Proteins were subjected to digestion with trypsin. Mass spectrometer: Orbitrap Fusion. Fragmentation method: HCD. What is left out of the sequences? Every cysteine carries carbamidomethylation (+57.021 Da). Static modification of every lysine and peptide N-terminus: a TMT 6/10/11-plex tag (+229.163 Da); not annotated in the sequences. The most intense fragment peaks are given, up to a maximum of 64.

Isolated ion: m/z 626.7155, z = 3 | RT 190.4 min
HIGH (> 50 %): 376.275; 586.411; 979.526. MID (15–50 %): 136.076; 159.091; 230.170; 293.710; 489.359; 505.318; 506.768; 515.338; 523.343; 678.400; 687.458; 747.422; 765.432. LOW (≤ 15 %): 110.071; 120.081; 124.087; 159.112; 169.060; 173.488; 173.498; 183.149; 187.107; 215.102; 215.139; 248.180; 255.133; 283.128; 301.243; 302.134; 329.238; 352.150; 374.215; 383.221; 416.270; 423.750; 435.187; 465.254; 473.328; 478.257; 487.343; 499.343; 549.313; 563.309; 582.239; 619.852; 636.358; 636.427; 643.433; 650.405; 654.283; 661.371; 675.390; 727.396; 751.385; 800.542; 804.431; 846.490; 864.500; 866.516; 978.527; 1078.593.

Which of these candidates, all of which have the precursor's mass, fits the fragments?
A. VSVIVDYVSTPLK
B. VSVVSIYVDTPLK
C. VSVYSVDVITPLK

The answer is C. Totals of matched b and y ions: 8 for A, 8 for B and 14 for C.

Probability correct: 99%
Fragment matches: 136.076 is immonium Y | 159.112 is internal-SV-CO | 187.107 is internal-SV | 215.102 is internal-VD | 215.139 is internal-IT | 230.170 is intact tag | 293.710 is y3++ | 301.243 is a1+ | 302.134 is internal-SVD | 329.238 is b1+ | 376.275 is y1+ | 416.270 is b2+ | 487.343 is a3+ | 489.359 is y2+ | 515.338 is b3+ | 586.411 is y3+ | 650.405 is a4+ | 678.400 is b4+ | 687.458 is y4+ | 747.422 is b5-H2O+ | 765.432 is b5+ | 800.542 is y5+ | 846.490 is b6-H2O+ | 864.500 is b6+ | 979.526 is b7+ | 1078.593 is b8+